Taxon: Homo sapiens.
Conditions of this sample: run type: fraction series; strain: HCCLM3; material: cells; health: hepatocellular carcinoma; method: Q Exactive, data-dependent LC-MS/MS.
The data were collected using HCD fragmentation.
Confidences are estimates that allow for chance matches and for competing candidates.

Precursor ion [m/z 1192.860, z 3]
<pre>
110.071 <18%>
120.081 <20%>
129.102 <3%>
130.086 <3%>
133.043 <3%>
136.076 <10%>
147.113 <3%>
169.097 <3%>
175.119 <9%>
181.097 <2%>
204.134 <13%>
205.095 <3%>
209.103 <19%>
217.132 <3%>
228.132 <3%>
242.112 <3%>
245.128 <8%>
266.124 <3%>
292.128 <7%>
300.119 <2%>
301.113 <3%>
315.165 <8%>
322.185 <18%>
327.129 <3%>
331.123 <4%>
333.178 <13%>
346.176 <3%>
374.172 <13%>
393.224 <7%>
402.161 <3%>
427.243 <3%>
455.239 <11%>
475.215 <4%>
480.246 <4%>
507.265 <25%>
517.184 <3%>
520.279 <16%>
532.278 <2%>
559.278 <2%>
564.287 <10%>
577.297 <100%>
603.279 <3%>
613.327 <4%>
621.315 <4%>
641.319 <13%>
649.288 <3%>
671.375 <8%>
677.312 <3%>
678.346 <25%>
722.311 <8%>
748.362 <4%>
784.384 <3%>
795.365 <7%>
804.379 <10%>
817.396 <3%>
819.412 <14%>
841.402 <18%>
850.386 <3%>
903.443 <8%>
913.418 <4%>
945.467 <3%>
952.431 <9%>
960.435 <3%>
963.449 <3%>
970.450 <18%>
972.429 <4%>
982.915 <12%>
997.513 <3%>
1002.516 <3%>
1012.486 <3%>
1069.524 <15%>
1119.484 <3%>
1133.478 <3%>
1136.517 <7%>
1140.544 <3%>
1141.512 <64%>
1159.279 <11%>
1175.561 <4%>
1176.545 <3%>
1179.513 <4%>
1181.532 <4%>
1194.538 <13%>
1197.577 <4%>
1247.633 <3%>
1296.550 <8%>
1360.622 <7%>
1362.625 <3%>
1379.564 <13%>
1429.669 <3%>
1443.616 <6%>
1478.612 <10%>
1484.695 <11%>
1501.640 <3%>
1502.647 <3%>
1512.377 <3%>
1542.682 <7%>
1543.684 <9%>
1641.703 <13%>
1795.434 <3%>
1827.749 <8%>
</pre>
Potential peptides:
#1 AHIANPSGASTEC(cam)FVTDNADGTYQVEYTPFEKG (prob. 99%)
Modified residues: carbamidomethylation on C13; Molecular formula: C155H226N40O56S; Calculated monoisotopic mass: 3575.5787 Da; Explained intensity: 57%; Taxon: Homo sapiens; Precursor neutral mass: 3575.558 Da
Identified fragments: {"H immonium": 110.071, "F immonium": 120.081, "C(cam) immonium": 133.043, "Y immonium": 136.076, "y2": 204.134, "b2": 209.103, "int QV": 228.132, "int PSG": 242.112, "b5-H2O 2+": 245.128, "int YQ": 292.128, "int DNA": 301.113, "y3-H2O": 315.165, "b3": 322.185, "int TDN": 331.123, "y3": 333.178, "b7 2+": 346.176, "int PFE": 374.172, "b4": 393.224, "int TDNA": 402.161, "int TPFE": 475.215, "y4": 480.246, "b5": 507.265, "y5-H2O": 559.278, "y5": 577.297, "y6": 678.346, "b14 2+": 722.311, "b8": 748.362, "b9": 819.412, "y7": 841.402, "y8-H2O": 952.431, "y8": 970.450, "b19 2+": 972.429, "y9": 1069.524, "b12": 1136.517, "y10": 1197.577, "b13": 1296.550, "y11": 1360.622, "b14": 1443.616, "y27-NH3 2+": 1478.612, "b15": 1542.682, "b15 13C": 1543.684}